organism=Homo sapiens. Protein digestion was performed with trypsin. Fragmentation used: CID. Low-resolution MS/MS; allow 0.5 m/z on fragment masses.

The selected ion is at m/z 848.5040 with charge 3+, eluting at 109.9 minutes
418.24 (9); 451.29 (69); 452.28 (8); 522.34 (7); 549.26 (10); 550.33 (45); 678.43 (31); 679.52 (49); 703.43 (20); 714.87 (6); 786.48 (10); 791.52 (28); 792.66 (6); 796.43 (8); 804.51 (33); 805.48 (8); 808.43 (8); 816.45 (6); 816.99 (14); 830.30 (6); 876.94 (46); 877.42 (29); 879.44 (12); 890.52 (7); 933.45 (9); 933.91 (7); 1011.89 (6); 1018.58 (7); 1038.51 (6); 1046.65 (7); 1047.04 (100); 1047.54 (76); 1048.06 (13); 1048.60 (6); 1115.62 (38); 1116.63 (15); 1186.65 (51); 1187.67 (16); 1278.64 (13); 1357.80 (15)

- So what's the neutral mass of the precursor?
  Take the m/z, subtract 1.00728, multiply what remains by 3, and you get 2542.490 Da.

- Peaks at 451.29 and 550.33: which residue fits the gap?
  Here the gap is 99.04, a match for valine (V) with its residue mass of 99.07.

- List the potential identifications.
  (tmtpro)-DGLITPTIAPNGAQVLQVK(tmtpro)
How sure: almost certain, 99%

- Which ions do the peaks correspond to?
  b18++	1047.04
y1+	451.29
b9+	1186.65
y10++	679.52
b15++	876.94
y2+	550.33
b8+	1115.62
b5+	804.51
y3+	678.43
y4+	791.52
b4+	703.43
b9+ iso1	1187.67
b8+ iso1	1116.63
y10+	1357.80
b5-H2O+	786.48
b16++	933.45
y1+ iso1	452.28
b5+ iso1	805.48
y5+	890.52
y6+	1018.58
y11++	714.87
y4+ iso1	792.66

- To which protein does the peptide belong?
  Retrotransposon-derived protein PEG10 (PEG10, Q86TG7), residues 568 to 586.

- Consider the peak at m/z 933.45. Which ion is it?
  The ion b16++ accounts for m/z 933.45: the first 16 residues (DGLITPTIAPNGAQVL), charge 2+.

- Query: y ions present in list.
  y1, y2, y3, y4, y5, y6, y10 and y11.